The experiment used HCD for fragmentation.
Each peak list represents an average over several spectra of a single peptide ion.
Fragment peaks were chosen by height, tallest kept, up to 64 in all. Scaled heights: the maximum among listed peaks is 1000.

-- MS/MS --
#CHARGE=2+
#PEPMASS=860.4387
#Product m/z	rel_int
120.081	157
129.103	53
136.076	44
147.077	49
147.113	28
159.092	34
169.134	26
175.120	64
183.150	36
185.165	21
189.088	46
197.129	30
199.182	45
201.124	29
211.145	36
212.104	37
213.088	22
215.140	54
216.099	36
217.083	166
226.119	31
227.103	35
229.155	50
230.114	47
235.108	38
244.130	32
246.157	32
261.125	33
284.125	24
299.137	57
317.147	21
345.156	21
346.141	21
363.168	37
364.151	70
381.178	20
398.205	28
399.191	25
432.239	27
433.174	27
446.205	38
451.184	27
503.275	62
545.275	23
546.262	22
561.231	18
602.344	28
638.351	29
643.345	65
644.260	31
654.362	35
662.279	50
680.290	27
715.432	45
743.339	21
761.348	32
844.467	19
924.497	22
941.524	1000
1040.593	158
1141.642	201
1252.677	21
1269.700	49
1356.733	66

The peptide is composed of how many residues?
15 residues.

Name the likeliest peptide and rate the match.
{"SEFSQTVPELVAWAR": 0.99}

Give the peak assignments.
120.081 -> immonium F, 159.092 -> immonium W, 169.134 -> int(VP-CO), 175.120 -> y1, 189.088 -> a2, 197.129 -> int(VP), 201.124 -> int(TV), 212.104 -> int(QT-H2O), 216.099 -> int(SQ), 217.083 -> b2, 227.103 -> int(PE), 230.114 -> int(QT), 235.108 -> int(FS), 246.157 -> y2, 299.137 -> int(SQT-H2O), 317.147 -> int(SQT), 345.156 -> int(FSQ-H2O), 346.141 -> b3-H2O, 363.168 -> int(FSQ), 364.151 -> b3, 432.239 -> y3, 433.174 -> b4-H2O, 451.184 -> b4, 503.275 -> y4, 561.231 -> b5-H2O, 602.344 -> y5, 662.279 -> b6-H2O, 680.290 -> b6, 715.432 -> y6, 761.348 -> b7-H2O, 844.467 -> y7, 924.497 -> y8-NH3, 941.524 -> y8, 1040.593 -> y9, 1141.642 -> y10, 1252.677 -> y11-NH3, 1269.700 -> y11, 1356.733 -> y12

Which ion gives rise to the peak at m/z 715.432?
The ion observed at m/z 715.432 is y6. It represents the last 6 residues (LVAWAR), charge 1+.

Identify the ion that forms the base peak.
m/z 941.524 is labelled y8, which refers to the last 8 residues (PELVAWAR), charge 1+.

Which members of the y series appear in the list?
y1, y2, y3, y4, y5, y6, y7, y8, y9, y10, y11 and y12.